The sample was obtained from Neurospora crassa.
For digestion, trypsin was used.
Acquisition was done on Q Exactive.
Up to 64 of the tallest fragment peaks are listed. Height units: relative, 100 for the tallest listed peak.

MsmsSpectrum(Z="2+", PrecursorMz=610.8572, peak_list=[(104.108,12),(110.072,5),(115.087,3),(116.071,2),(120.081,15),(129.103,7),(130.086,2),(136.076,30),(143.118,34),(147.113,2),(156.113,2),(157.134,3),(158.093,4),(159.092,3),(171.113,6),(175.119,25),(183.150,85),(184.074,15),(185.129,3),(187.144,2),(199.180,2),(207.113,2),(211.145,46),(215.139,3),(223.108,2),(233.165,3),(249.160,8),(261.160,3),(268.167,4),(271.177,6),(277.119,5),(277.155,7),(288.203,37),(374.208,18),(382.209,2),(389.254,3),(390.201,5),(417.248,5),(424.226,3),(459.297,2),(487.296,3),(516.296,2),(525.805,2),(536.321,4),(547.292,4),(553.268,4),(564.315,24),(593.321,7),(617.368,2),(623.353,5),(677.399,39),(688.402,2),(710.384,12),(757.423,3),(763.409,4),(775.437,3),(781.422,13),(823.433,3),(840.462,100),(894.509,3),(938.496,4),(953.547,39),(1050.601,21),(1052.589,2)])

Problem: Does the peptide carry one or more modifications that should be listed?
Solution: The answer is no.

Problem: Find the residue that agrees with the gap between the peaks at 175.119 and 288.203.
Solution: For a gap of 113.084, the match is leucine or isoleucine (L/I), with residue mass 113.084.

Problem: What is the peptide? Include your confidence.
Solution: GIPLYLFEIR 99%

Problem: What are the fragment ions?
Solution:
mz,ion
120.081,imm. F
136.076,imm. Y
143.118,a_2
158.093,y_1-17
171.113,b_2
175.119,y_1
183.150,internal IP-28
211.145,internal IP
233.165,internal LF-28
249.160,internal LY-28
261.160,internal LF
268.167,b_3
271.177,y_2-17
277.119,internal FE
277.155,internal LY
288.203,y_2
374.208,internal PLY
390.201,internal LFE
417.248,y_3
424.226,internal YLF
487.296,internal IPLY
525.805,y_8^2
547.292,y_4-17
553.268,internal YLFE
564.315,y_4
677.399,y_5
763.409,internal PLYLFE
823.433,y_6-17
840.462,y_6
953.547,y_7
1050.601,y_8

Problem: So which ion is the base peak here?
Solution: The identity of the m/z 840.462 peak is y_6: the last 6 residues (YLFEIR), charge 1+.

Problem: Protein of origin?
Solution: Phosphatidylinositol transporter (NCU07320, Q7SA42), residues 121 to 130.

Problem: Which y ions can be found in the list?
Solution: y1, y2, y3, y4, y5, y6, y7 and y8.